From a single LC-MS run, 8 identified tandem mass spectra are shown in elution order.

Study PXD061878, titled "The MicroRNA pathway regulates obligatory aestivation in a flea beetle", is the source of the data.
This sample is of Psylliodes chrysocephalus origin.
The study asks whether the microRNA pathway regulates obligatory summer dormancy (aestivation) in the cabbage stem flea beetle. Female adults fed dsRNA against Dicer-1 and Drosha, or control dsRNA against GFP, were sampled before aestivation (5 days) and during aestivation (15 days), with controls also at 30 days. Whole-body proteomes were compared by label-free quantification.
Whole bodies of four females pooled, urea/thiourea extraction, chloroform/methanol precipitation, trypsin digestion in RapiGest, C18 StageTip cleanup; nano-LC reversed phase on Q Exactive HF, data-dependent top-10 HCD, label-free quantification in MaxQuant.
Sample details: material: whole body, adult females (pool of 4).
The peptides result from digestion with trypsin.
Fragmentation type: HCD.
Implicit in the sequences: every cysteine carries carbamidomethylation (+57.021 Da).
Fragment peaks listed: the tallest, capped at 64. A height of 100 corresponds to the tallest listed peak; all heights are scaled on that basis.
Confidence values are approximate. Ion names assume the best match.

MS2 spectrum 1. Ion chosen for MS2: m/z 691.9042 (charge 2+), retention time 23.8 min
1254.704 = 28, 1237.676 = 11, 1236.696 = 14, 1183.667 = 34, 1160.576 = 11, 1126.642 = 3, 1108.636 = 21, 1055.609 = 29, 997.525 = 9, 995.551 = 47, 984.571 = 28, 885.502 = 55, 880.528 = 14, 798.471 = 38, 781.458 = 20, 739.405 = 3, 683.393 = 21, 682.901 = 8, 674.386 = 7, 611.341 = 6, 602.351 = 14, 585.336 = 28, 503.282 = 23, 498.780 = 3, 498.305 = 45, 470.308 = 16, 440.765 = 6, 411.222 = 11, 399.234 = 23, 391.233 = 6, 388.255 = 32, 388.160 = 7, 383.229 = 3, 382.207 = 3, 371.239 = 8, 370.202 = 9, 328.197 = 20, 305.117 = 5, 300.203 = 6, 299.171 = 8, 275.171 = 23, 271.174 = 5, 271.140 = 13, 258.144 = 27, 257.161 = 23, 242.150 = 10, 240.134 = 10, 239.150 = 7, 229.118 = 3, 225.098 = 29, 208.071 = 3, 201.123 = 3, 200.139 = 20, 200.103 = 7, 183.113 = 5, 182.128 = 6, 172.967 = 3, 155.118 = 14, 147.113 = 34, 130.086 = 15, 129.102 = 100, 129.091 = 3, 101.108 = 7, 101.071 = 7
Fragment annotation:
ion	m/z
Imm-Q	101.071
a1	101.108
y1-H2O	129.102
y1-NH3	130.086
y1	147.113
b2-H2O	182.128
b2-NH3	183.113
int. AGA	200.103
b2	200.139
int. DL-CO	201.123
int. DL	229.118
b3-H2O	239.150
b3-NH3	240.134
int. LQ	242.150
b3	257.161
y2-NH3	258.144
int. AGAA	271.140
y2	275.171
int. GAAV	299.171
a4	300.203
b4	328.197
a5	371.239
b5-NH3	382.207
int. VSPV	383.229
y3	388.255
b9^2+	391.233
b5	399.234
int. PVVD	411.222
b10^2+	440.765
a6	470.308
b6	498.305
y4	503.282
b7	585.336
y5	602.351
parent-H2O^2+	682.901
parent-NH3^2+	683.393
b9	781.458
y7	798.471
b10	880.528
y8	885.502
y9	984.571
b11	995.551
y10	1055.609
b12	1108.636
y11	1126.642
y12	1183.667
b13	1236.696
y13-NH3	1237.676
y13	1254.704
Possible peptides:
* KAGAAVSPVVDLQK (confidence 0.99)
Intensity explained: 89%
Taxon: Psylliodes chrysocephalus

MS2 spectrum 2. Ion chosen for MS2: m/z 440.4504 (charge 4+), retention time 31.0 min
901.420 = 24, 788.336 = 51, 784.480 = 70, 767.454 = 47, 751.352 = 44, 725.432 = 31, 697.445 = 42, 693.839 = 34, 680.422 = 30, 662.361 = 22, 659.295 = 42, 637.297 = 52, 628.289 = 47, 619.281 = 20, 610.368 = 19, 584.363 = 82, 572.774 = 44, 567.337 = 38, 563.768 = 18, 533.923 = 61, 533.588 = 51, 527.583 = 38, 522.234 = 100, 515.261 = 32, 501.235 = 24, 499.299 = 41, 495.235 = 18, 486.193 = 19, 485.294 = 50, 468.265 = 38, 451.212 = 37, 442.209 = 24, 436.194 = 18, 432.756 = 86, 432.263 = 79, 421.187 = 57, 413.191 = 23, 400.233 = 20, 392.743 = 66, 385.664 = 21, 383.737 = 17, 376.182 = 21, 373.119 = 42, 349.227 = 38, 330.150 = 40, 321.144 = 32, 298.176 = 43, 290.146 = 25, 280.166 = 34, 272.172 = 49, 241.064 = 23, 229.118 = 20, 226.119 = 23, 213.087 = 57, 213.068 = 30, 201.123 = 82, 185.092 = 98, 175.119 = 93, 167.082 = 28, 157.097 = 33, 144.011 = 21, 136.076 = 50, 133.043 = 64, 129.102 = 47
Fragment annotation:
ion	m/z
a1	133.043
y1	175.119
int. PD-CO	185.092
int. DI-CO	201.123
int. PD	213.087
int. DI	229.118
y2	290.146
y5-H2O^2+	321.144
y5^2+	330.150
b3	373.119
y12^4+	376.182
y6-H2O^2+	385.664
b10^3+	413.191
y3	421.187
parent-NH3^4+	436.194
y7-H2O^2+	442.209
y7^2+	451.212
y12^3+	501.235
y8^2+	515.261
y4	522.234
y13^3+	533.588
y13^3+ isotope	533.923
y9-H2O^2+	563.768
y9^2+	572.774
b10^2+	619.281
y10-H2O^2+	628.289
y10^2+	637.297
y5	659.295
y11^2+	693.839
y12^2+	751.352
y6	788.336
y7	901.420
Possible peptides:
* CPDIEDKIEHTMDR (confidence 0.99)
Intensity explained: 52%
Taxon: Psylliodes chrysocephalus

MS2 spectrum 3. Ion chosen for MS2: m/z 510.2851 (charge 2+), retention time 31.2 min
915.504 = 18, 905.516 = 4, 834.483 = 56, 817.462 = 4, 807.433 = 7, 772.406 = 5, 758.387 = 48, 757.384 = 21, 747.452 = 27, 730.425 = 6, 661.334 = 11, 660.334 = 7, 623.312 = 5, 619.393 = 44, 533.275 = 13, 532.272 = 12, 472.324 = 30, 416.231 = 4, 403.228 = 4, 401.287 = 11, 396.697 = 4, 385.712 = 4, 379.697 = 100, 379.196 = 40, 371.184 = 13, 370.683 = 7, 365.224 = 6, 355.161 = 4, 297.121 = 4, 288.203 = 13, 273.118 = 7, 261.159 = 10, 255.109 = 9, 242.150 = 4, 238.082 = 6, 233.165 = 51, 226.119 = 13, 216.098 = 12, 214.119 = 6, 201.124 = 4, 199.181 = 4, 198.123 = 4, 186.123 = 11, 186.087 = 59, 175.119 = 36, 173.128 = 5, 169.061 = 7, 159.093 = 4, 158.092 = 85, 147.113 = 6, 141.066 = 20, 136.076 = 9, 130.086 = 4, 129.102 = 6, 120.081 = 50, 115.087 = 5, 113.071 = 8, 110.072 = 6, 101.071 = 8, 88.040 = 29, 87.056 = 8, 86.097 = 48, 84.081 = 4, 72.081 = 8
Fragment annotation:
ion	m/z
Imm-L/I	86.097
a1	87.056
Imm-Q	101.071
Imm-F	120.081
a2	158.092
b2-NH3	169.061
y1	175.119
b2	186.087
int. SQ	216.098
b3-H2O	255.109
b3	273.118
y2	288.203
y3	401.287
y4	472.324
y5	619.393
y6-NH3	730.425
y6	747.452
y7-NH3	817.462
y7	834.483
y8	905.516
Possible peptides:
* NASQFAIIR (confidence 0.99)
Intensity explained: 48%
Taxon: Psylliodes chrysocephalus
Looks chimeric with: FLPQEIDR, 2+, precursor 509.27. Ions: b2 261.159, y3 403.228, y4 532.272, y5 660.334, y6 757.384

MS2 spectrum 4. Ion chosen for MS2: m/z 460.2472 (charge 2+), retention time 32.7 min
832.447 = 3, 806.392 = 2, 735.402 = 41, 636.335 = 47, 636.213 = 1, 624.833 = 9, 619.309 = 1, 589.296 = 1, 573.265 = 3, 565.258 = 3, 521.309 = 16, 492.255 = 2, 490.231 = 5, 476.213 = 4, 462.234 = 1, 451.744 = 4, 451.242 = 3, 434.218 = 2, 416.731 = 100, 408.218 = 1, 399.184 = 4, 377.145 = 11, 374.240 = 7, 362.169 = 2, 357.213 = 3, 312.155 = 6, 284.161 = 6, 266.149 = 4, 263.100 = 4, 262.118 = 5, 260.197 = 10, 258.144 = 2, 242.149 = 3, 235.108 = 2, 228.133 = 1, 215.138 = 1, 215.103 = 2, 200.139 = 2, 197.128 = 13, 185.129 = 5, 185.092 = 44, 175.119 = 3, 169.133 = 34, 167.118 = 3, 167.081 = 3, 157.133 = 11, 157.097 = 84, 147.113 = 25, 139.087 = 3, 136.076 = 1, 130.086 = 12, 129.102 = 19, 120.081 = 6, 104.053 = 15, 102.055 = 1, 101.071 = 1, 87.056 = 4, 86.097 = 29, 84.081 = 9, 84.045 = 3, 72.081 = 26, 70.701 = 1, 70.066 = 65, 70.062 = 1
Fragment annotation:
ion	m/z
Imm-P	70.066
Imm-V	72.081
Imm-K-NH3	84.081
Imm-L/I	86.097
Imm-N	87.056
Imm-F	120.081
y1-H2O	129.102
y1-NH3	130.086
y1	147.113
a2	157.097
b2-H2O	167.081
int. PV-CO	169.133
b2	185.092
int. PV	197.128
int. NL-CO	200.139
int. VD	215.103
int. NL	228.133
y2	260.197
int. FN	262.118
b3-H2O	266.149
b3	284.161
int. PVD	312.155
y3-NH3	357.213
int. VDF	362.169
y3	374.240
int. DFN	377.145
b4	399.184
y7-NH3^2+	408.218
y7^2+	416.731
parent-H2O^2+	451.242
parent-H2O^2+ isotope	451.744
int. VDFN	476.213
int. DFNL	490.231
y4	521.309
int. PVDFN	573.265
y5-NH3	619.309
y5	636.335
y6	735.402
y7	832.447
Possible peptides:
* SPVDFNLK (confidence 0.99)
Intensity explained: 89%
Taxon: Psylliodes chrysocephalus

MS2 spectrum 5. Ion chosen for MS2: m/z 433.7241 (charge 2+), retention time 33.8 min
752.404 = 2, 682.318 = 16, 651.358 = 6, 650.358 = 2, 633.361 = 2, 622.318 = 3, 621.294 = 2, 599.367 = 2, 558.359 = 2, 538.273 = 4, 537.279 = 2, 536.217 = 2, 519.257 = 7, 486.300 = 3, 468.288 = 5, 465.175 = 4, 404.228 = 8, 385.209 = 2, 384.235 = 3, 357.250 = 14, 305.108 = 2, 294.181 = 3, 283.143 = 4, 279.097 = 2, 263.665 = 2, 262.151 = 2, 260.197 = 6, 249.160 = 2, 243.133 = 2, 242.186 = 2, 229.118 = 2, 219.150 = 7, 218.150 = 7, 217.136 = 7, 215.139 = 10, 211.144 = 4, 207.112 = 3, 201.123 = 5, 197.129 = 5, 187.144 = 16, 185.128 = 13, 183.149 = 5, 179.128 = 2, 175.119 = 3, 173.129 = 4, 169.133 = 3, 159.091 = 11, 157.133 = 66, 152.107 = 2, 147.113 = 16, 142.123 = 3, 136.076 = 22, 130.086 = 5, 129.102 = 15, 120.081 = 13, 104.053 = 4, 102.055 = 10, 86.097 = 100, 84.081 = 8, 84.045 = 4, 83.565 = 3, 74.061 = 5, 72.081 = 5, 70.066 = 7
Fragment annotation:
ion	m/z
Imm-K-NH3	84.081
Imm-L/I	86.097
y1-H2O	129.102
y1-NH3	130.086
Imm-Y	136.076
y1	147.113
a2	157.133
Imm-W	159.091
b2	185.128
y2-NH3	201.123
y2	218.150
int. YD	279.097
y3	404.228
int. YDW	465.175
y4	519.257
int. YDWA	536.217
y5	682.318
Possible peptides:
* ALYDWAK (confidence 0.98)
Intensity explained: 61%
Taxon: Psylliodes chrysocephalus

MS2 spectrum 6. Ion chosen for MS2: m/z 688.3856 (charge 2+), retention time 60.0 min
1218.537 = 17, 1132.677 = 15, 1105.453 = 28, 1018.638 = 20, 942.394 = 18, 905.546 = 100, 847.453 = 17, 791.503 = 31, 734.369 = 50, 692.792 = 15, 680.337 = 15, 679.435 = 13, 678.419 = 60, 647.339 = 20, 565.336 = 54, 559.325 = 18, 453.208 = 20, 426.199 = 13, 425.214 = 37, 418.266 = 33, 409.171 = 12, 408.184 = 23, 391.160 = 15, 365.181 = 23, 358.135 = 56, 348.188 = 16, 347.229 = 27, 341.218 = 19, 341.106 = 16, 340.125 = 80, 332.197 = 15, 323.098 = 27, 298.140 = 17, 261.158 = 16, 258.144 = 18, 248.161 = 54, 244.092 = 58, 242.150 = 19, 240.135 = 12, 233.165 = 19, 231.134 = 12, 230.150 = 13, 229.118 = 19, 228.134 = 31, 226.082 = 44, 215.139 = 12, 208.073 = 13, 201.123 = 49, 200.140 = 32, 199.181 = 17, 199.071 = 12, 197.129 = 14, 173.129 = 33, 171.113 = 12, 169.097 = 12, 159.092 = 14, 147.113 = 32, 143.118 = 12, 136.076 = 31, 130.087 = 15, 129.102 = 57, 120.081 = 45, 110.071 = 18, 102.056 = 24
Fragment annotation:
ion	m/z
a1	102.056
Imm-F	120.081
y1-H2O	129.102
y1-NH3	130.087
int. AV-CO	143.118
y1	147.113
int. AV	171.113
int. VT-CO	173.129
int. NI-CO	200.140
int. VT	201.123
b2-H2O	226.082
int. NI	228.134
y2-H2O	230.150
y2-NH3	231.134
b2	244.092
y2	248.161
int. IFA	332.197
b3-H2O	340.125
b3-NH3	341.106
int. INI	341.218
y3	347.229
b3	358.135
y4	418.266
b4-H2O	453.208
y5	565.336
y6	678.419
b6-H2O	680.337
y7	791.503
y8	905.546
y9	1018.638
y10	1132.677
Possible peptides:
* ENNINIIFAVTK (confidence 0.99)
Intensity explained: 63%
Taxon: Psylliodes chrysocephalus
Looks chimeric with: ADNIDHEFYLISGLESNK, 3+, precursor 689.00. Ions: y2 261.158, y3 348.188, y6 647.339, y7 734.369, y8 847.453, b8 942.394, b9 1105.453, b10 1218.537

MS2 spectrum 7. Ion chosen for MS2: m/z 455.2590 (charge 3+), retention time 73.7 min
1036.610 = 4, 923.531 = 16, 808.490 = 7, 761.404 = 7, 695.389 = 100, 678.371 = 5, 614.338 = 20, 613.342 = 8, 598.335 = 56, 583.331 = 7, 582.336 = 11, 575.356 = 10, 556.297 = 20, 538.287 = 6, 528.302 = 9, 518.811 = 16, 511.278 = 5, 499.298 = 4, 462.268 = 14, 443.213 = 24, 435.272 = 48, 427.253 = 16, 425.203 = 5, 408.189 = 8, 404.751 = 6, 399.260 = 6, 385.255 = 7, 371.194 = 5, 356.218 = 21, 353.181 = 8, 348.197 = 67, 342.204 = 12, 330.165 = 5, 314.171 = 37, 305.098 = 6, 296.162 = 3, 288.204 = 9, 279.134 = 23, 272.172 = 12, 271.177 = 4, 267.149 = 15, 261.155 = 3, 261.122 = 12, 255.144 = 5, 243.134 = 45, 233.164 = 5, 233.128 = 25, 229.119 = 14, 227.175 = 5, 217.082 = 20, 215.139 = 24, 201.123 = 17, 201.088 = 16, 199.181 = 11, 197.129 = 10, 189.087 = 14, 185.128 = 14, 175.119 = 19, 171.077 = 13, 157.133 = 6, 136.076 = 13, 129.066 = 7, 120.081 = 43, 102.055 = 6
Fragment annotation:
ion	m/z
Imm-E	102.055
Imm-F	120.081
Imm-Y	136.076
int. IA-CO	157.133
y1	175.119
int. IA	185.128
int. AE	201.088
a2	215.139
int. PY-CO	233.128
b2	243.134
int. PY	261.122
y2-NH3	271.177
y2	288.204
int. EIA-H2O	296.162
int. EIA	314.171
y5^2+	348.197
b3	356.218
a4	399.260
int. PYF	408.189
b4	427.253
y3	435.272
int. EIAE	443.213
a5	528.302
b5-H2O	538.287
b5	556.297
y4	598.335
y5	695.389
Possible peptides:
* LEIAEIPYFIR (confidence 0.99)
Intensity explained: 64%
Taxon: Psylliodes chrysocephalus

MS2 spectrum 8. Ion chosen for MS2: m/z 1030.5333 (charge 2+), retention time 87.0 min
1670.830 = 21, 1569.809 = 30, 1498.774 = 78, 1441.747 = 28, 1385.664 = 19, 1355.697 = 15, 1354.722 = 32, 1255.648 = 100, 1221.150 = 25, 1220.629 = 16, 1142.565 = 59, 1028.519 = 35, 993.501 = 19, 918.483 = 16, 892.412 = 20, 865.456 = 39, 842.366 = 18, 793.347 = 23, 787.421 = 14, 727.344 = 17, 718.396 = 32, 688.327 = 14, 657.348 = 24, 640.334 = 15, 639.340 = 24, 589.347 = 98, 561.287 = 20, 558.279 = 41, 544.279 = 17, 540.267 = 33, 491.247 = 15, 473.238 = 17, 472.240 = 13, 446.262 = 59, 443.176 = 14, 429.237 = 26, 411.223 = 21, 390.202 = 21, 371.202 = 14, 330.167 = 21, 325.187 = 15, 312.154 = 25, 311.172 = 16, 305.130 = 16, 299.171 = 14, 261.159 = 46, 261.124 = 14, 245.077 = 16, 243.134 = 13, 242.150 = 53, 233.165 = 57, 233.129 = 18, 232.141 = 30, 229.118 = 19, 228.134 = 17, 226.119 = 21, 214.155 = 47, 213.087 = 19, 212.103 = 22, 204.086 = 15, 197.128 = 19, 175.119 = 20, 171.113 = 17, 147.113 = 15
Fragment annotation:
ion	m/z
int. LG	171.113
y1	175.119
int. LN	228.134
y2	232.141
a2	233.165
int. LE	243.134
b2	261.159
b3	390.202
b4-H2O	473.238
b4	491.247
b5-H2O	544.279
y5	589.347
b7-H2O	688.327
y6	718.396
y7	865.456
b9	918.483
y8	1028.519
y9	1142.565
y10	1255.648
y11	1354.722
y12	1441.747
y13	1498.774
y14	1569.809
Possible peptides:
* FLETAGSVLNYFEPFLGR (confidence 0.99)
Intensity explained: 48%
Taxon: Psylliodes chrysocephalus